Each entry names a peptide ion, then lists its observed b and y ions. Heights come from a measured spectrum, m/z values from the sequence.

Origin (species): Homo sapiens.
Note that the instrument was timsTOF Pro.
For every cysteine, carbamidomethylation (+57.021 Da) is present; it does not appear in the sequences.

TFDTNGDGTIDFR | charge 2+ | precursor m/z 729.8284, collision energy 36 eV
249.123 | 31 [b2+];
322.187 | 58 [y2+];
364.150 | 54 [b3+];
437.214 | 48 [y3+];
465.198 | 26 [b4+];
550.298 | 53 [y4+];
579.241 | 59 [b5+];
651.346 | 48 [y5+];
708.367 | 42 [y6+];
751.289 | 34 [b7+];
823.394 | 69 [y7+];
880.416 | 100 [y8+];
994.459 | 80 [y9+];
1095.506 | 41 [y10+];
1137.469 | 36 [b11+];
1210.533 | 51 [y11+];
1357.602 | 11 [y12+]

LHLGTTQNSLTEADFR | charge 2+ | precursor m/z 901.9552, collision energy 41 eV
251.150 | 72 [b2+];
322.187 | 60 [y2+];
421.256 | 81 [b4+];
637.294 | 100 [y5+];
751.410 | 49 [b7+];
851.426 | 37 [y7+];
1052.501 | 39 [y9+];
1180.559 | 43 [y10+];
1281.607 | 27 [y11+];
1439.676 | 42 [y13+];
1552.760 | 7 [y14+]

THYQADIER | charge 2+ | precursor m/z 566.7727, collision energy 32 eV
239.114 | 40 [b2+];
402.177 | 65 [b3+];
417.246 | 38 [y3+];
532.273 | 28 [y4+];
603.310 | 45 [y5+];
716.300 | 7 [b6+];
731.368 | 88 [y6+];
894.432 | 100 [y7+]

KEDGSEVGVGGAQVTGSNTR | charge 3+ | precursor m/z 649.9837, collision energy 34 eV
401.682 | 44 [b8++];
430.193 | 30 [b4+];
477.242 | 27 [y4+];
534.263 | 100 [y5+];
635.311 | 59 [y6+];
646.268 | 34 [b6+];
651.842 | 30 [y14++];
734.379 | 56 [y7+];
745.336 | 18 [b7+];
802.358 | 22 [b8+];
862.438 | 31 [y8+];
901.426 | 16 [b9+];
933.475 | 25 [y9+];
1015.469 | 29 [b11+];
1086.506 | 23 [b12+];
1214.565 | 25 [b13+]

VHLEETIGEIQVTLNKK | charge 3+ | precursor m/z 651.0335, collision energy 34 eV
479.261 | 30 [b4+];
502.335 | 66 [y4+];
565.332 | 14 [y10++];
603.382 | 57 [y5+];
608.304 | 63 [b5+];
702.451 | 51 [y6+];
709.352 | 55 [b6+];
822.436 | 39 [b7+];
830.509 | 50 [y7+];
857.983 | 100 [y15++];
879.457 | 34 [b8+];
926.512 | 14 [y16++];
1008.500 | 63 [b9+];
1121.584 | 47 [b10+]

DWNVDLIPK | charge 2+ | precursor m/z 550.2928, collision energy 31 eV
244.166 | 48 [y2+];
302.114 | 34 [b2+];
357.250 | 59 [y3+];
416.156 | 33 [b3+];
470.334 | 37 [y4+];
515.225 | 71 [b4+];
585.361 | 58 [y5+];
630.252 | 37 [b5+];
684.429 | 26 [y6+];
743.336 | 26 [b6+];
798.472 | 100 [y7+];
953.473 | 48 [b8+]